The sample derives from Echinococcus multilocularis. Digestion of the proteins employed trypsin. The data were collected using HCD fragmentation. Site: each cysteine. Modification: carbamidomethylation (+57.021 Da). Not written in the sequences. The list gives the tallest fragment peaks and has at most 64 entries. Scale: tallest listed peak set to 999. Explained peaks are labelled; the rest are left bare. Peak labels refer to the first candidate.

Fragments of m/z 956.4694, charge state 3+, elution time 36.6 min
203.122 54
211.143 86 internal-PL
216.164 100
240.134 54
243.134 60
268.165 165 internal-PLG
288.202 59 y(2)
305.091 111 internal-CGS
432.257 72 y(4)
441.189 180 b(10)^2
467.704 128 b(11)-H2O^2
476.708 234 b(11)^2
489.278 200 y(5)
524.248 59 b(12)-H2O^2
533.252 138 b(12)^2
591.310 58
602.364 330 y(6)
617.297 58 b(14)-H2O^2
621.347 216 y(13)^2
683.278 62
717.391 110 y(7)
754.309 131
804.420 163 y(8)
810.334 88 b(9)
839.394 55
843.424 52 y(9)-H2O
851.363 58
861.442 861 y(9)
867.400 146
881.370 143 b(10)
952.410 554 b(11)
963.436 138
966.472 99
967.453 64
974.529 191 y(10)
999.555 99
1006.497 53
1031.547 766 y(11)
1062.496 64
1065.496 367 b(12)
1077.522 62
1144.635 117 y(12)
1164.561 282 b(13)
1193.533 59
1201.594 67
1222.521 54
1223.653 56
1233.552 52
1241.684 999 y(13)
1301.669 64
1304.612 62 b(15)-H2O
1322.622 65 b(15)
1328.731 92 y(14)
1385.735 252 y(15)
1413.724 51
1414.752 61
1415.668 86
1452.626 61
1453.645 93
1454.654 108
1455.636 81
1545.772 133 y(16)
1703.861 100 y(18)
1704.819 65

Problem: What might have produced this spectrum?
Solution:
1) TPHGSSGGEAALVSACGSPLGLGSDLGGSIR (very high)

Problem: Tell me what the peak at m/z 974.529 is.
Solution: Ion: y(10). m/z: 974.529. Corresponds to the last 10 residues (LGSDLGGSIR), charge 1+.

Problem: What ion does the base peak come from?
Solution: m/z 1241.684 is assigned as y(13), that is, the last 13 residues (PLGLGSDLGGSIR), charge 1+.

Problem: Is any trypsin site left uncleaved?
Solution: It has none.